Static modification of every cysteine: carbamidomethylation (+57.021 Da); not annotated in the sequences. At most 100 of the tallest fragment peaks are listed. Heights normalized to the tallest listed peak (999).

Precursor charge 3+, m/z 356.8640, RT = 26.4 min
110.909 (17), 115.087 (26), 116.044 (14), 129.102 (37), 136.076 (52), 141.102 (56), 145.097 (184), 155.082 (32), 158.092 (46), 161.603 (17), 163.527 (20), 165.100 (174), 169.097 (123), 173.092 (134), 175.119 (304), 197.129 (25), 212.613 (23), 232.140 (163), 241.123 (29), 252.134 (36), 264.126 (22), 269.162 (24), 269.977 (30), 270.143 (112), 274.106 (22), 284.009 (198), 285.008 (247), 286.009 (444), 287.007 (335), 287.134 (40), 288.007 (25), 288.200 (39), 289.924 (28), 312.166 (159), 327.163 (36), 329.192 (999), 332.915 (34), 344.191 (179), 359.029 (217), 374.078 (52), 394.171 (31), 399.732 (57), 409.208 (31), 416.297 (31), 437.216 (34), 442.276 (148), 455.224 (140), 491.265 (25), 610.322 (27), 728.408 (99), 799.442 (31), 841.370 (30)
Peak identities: 141.102 = AP-CO internal, 145.097 = a2, 155.082 = b2-H2O, 158.092 = y1-NH3, 165.100 = y3++, 169.097 = AP internal, 173.092 = b2, 175.119 = y1, 232.140 = y2, 252.134 = b3-H2O, 270.143 = b3, 287.134 = TGQ internal, 312.166 = y3-NH3, 327.163 = PATG internal, 329.192 = y3, 442.276 = y4, 455.224 = PATGQ internal, 728.408 = y7, 799.442 = y8
Putative peptide: TAPATGQLPGR
Confidence: 0.99
PTMs: none
Elemental formula: C45H77N15O15
Protein's organism: Homo sapiens
Measured neutral mass: 1067.570 Da
Residues the ladder does not order: T1-A2, T5-Q7

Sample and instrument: The sample material stems from Homo sapiens. Cleavage enzyme: trypsin. Fragmentation | HCD.